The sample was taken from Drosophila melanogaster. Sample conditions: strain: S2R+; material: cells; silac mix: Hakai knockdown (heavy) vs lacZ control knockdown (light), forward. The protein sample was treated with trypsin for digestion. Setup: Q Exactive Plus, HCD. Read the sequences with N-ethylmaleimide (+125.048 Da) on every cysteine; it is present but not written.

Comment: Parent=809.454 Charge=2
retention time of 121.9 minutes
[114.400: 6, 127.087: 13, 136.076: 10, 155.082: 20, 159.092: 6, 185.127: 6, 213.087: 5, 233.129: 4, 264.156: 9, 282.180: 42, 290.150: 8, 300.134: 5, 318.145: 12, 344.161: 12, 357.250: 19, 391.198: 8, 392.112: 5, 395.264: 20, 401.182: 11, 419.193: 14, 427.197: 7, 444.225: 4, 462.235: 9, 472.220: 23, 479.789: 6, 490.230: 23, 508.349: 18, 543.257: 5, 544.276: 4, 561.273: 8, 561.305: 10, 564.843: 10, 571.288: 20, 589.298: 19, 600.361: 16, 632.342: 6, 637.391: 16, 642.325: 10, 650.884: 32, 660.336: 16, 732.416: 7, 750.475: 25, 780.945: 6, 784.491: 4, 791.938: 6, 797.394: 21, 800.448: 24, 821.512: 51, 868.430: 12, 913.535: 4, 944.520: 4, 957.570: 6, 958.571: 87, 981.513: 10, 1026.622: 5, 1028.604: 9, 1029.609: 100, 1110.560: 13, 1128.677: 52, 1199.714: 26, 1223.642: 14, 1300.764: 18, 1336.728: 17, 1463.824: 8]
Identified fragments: 127.087 a2; 136.076 Y immonium; 155.082 b2; 185.127 y1; 282.180 y2; 290.150 a3; 300.134 b3-18; 318.145 b3; 391.198 a4; 395.264 y3; 401.182 b4-18; 419.193 b4; 462.235 a5; 472.220 b5-18; 479.789 y8^2; 490.230 b5; 508.349 y4; 561.305 a6; 564.843 y10^2; 571.288 b6-18; 589.298 b6; 600.361 y11^2; 632.342 a7; 637.391 y5; 642.325 b7-18; 650.884 y12^2; 660.336 b7; 732.416 y13^2; 750.475 y6; 780.945 y14^2; 797.394 b8; 800.448 parent-18^2; 821.512 y7; 868.430 b9; 958.571 y8; 981.513 b10; 1029.609 y9; 1110.560 b11; 1128.677 y10; 1199.714 y11; 1223.642 b12; 1300.764 y12; 1336.728 b13; 1463.824 y13
Proposed peptide: GPYTAVAHALEIIPR(+10.01) (confident)
PTMs: a heavy SILAC label on R15
Elemental formula: C68[13C]6H118N16[15N]4O20
Theoretical neutral mass: 1616.8914 Da
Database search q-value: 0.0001
Source protein: T-complex protein 1 subunit gamma (CCT3, P48605)
Taxon: Drosophila melanogaster
Observed mass: 1616.893 Da